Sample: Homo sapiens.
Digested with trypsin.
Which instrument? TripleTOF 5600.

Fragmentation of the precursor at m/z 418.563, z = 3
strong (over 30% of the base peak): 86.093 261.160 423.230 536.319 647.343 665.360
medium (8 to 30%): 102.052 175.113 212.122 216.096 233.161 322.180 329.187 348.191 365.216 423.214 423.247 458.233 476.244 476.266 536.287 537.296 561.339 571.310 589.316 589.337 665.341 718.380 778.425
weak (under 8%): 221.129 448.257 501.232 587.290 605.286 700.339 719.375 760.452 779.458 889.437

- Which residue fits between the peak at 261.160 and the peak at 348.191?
  Gap 87.031: serine (S), residue mass 87.032.

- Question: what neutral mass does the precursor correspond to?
  1252.667 Da = 3 × (m/z − 1.00728).

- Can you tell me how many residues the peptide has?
  Number of residues: 10.

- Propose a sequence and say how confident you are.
  FLSQLEITFR, probability 99%

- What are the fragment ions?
  212.122 is y3++; 216.096 is internal SQ; 233.161 is a2; 261.160 is b2; 348.191 is b3; 423.230 is y3; 448.257 is a4; 458.233 is b4-H2O; 476.244 is b4; 536.319 is y4; 561.339 is a5; 589.337 is b5; 647.343 is y5-H2O; 665.360 is y5; 718.380 is b6

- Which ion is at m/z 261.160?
  m/z 261.160 represents b2, namely the first 2 residues (FL), charge 1+.

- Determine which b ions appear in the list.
  b2, b3, b4, b5 and b6.

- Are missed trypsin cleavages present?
  No missed sites.